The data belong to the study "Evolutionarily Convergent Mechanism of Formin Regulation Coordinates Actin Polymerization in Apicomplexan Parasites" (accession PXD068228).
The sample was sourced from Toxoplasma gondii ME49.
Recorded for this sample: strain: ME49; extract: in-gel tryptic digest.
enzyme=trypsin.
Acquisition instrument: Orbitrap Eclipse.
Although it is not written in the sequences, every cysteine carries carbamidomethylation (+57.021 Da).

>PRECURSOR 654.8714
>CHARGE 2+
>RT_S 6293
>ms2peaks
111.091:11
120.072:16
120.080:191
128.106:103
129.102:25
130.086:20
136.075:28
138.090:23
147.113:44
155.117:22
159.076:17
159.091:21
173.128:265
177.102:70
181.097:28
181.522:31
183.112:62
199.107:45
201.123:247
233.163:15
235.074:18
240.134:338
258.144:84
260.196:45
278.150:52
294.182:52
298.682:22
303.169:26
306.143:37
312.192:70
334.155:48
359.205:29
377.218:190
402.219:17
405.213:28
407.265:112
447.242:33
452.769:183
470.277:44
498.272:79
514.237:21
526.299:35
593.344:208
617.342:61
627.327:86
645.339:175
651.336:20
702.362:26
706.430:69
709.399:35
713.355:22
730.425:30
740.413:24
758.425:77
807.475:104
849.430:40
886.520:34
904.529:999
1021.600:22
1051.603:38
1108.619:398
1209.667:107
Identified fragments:
  120.080 imm F
  129.102 y1-H2O
  130.086 y1-NH3
  147.113 y1
  159.076 internal-TG
  159.091 imm W
  173.128 a2
  181.097 internal-PT-H2O
  183.112 b2-H2O
  199.107 internal-PT
  201.123 b2
  240.134 b3-H2O
  258.144 b3
  260.196 y2
  294.182 internal-PTI-H2O
  306.143 internal-TGF
  312.192 internal-PTI
  334.155 internal-WF
  377.218 a4
  405.213 b4
  407.265 y3
  447.242 internal-IWF
  452.769 y7^2
  498.272 internal-PTIW
  526.299 y8^2
  593.344 y4
  645.339 internal-PTIWF
  706.430 y5
  758.425 internal-PTIWFI
  807.475 y6
  886.520 y7-H2O
  904.529 y7
  1051.603 y8
  1108.619 y9
  1209.667 y10
Best match: VTGFPTIWFIK
Conf.: 99%
Mods: none; Elemental formula: C67H97N13O14; Precursor error: +0.3 ppm; Share of listed intensity explained: 83%; Backbone bonds with an ion: 10 of 10; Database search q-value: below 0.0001; Protein: protein disulfide-isomerase (TGME49_238040, S8GGD3); Order taken from the database: none